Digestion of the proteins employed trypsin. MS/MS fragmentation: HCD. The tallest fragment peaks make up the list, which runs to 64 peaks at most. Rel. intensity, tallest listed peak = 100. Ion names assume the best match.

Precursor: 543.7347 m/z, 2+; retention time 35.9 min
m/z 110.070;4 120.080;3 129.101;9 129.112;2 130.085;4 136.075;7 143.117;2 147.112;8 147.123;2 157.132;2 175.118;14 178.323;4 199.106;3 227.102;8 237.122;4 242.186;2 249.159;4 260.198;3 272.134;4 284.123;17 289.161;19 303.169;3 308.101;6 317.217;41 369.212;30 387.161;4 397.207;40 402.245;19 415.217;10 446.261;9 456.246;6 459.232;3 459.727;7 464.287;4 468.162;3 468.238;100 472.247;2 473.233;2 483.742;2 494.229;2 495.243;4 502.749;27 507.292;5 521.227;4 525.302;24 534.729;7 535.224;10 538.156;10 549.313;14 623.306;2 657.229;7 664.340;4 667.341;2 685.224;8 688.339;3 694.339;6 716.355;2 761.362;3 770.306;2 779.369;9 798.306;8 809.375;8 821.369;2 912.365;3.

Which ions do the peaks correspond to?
{"y1 +R": 175.118, "y2 +N": 289.161, "y3 +L": 402.245, "y4 +F": 549.313, "y5 +D": 664.340, "y6 +D": 779.369, "y7++ +R": 468.238, "b2 +C(+47.98)R": 308.101, "b4 +DD": 538.156, "b5 +F": 685.224, "b6 +L": 798.306, "y2-NH3": 272.134, "y6-H2O": 761.362, "y7-H2O++": 459.232, "y7-NH3++": 459.727, "a5": 657.229, "parent-H2O++": 534.729, "parent-NH3++": 535.224, "internal-RDD": 387.161, "imm F": 120.080, "imm R": 129.112}

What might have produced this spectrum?
C(+47.98)RDDFLNR
Estimated confidence: 90%

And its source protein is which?
60S ribosomal protein l21 (Rt10032_c15g5524, A0A511KME9, Rhodotorula toruloides), residues 101 to 108; number of other genes with the same peptide: 1.

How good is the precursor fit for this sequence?
Taking 543.7353 as the calculated m/z, the error equals -1.1 ppm.

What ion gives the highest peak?
m/z: 468.238 | Ion: y7++ | Description: the last 7 residues (RDDFLNR), charge 2+